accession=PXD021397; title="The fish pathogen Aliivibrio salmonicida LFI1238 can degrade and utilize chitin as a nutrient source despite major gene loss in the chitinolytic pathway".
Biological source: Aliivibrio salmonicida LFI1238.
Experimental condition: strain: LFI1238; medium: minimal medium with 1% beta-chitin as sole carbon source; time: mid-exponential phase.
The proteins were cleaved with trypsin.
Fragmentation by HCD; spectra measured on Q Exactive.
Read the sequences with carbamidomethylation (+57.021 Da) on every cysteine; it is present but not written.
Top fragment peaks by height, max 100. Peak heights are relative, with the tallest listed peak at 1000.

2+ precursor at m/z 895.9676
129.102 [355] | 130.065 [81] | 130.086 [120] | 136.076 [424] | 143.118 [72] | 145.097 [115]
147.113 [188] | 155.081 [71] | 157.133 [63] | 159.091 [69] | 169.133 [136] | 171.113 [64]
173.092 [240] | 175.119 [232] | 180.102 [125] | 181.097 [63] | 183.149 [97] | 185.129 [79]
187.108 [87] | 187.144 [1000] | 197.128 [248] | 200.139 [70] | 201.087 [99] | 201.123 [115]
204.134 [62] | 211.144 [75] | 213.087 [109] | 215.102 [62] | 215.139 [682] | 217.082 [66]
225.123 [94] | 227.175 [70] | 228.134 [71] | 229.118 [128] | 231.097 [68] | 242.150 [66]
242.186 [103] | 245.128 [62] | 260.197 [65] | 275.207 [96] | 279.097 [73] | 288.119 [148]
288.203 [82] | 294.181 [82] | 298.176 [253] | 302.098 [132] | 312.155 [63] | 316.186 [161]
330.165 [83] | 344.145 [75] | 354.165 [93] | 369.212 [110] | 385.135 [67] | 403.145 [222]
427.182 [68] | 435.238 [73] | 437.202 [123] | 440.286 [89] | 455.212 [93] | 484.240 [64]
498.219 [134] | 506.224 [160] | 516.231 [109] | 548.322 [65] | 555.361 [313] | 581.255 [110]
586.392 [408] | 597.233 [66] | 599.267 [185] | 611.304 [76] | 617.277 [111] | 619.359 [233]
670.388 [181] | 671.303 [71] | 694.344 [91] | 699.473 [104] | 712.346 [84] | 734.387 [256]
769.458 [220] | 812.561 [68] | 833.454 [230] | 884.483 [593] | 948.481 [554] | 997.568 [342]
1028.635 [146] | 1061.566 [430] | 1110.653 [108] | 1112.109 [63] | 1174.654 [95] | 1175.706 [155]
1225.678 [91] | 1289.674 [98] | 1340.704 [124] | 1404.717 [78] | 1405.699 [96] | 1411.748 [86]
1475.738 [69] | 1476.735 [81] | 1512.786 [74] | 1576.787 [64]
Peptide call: TLTADDLIDVDALM(+15.99)IR, 99%
Modified residues: oxidation on M14
Chemical formula: C76H131N19O28S
Share of listed intensity explained: 56%
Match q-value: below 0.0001
Organism: Aliivibrio salmonicida
Observed mass: 1789.921 Da
Residues whose order the peaks leave open: T1-L2, A4-D5
Annotated peaks: 175.119 -> y1+, 187.144 -> a2+, 197.128 -> b2-H2O+, 215.139 -> b2+, 288.119 -> TAD internal, 288.203 -> y2+, 298.176 -> b3-H2O+, 302.098 -> ADD internal, 316.186 -> b3+, 344.145 -> DDL internal, 369.212 -> b4-H2O+, 403.145 -> TADD internal, 435.238 -> y3+, 484.240 -> b5-H2O+, 548.322 -> y4+, 555.361 -> y5-CH4SO+, 599.267 -> b6-H2O+, 617.277 -> b6+, 619.359 -> y5+, 670.388 -> y6-CH4SO+, 694.344 -> y12-NH3++, 712.346 -> b7-H2O+, 734.387 -> y6+, 769.458 -> y7-CH4SO+, 833.454 -> y7+, 884.483 -> y8-CH4SO+, 948.481 -> y8+, 997.568 -> y9-CH4SO+, 1061.566 -> y9+, 1110.653 -> y10-CH4SO+, 1174.654 -> y10+, 1225.678 -> y11-CH4SO+, 1289.674 -> y11+, 1340.704 -> y12-CH4SO+, 1411.748 -> y13-CH4SO+, 1475.738 -> y13+, 1476.735 -> y13+ isotope, 1512.786 -> y14-CH4SO+, 1576.787 -> y14+